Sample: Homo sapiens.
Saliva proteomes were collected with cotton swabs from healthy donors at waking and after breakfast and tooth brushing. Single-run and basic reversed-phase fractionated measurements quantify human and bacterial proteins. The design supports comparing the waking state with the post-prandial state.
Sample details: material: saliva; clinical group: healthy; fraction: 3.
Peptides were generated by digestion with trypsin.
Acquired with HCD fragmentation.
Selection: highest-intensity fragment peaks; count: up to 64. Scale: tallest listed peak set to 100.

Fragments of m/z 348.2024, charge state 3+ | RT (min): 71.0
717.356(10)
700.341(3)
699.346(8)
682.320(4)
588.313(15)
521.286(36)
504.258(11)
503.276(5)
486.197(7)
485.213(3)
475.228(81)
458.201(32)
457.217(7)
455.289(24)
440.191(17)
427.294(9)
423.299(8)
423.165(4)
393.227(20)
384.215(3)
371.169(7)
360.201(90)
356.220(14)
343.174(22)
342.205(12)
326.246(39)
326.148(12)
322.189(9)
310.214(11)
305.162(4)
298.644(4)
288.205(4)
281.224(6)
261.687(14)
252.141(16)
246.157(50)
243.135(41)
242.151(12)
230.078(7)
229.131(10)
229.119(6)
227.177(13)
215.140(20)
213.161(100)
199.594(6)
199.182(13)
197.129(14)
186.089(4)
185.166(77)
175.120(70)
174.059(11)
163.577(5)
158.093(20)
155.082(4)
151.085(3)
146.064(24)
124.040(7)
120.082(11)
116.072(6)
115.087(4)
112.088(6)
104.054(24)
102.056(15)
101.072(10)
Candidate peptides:
- VILEIDNAR: 99%
Modified residues: none
Molecular formula: C45H79N13O15
Calculated mass: 1041.5819 Da
Error: +3.4 ppm
Explained intensity: 69%
Cleavages seen: 7 of 8
Neutral mass: 1041.585 Da
Order not shown by the fragments: V1-I2
Peak identities: imm E at 102.056, imm R-NH3 at 112.088, y(1)-NH3 at 158.093, y(1) at 175.120, a(2) at 185.166, int. NA at 186.089, int. IL-CO at 199.182, b(2) at 213.161, int. LE-CO at 215.140, int. IL at 227.177, int. ID at 229.119, y(2)-NH3 at 229.131, int. DN at 230.078, int. LE at 243.135, y(2) at 246.157, b(3) at 326.246, y(3)-NH3 at 343.174, int. ILE at 356.220, y(3) at 360.201, a(4) at 427.294, b(4) at 455.289, y(4)-H2O at 457.217, y(4)-NH3 at 458.201, y(4) at 475.228, y(5) at 588.313, y(6)-H2O at 699.346, y(6) at 717.356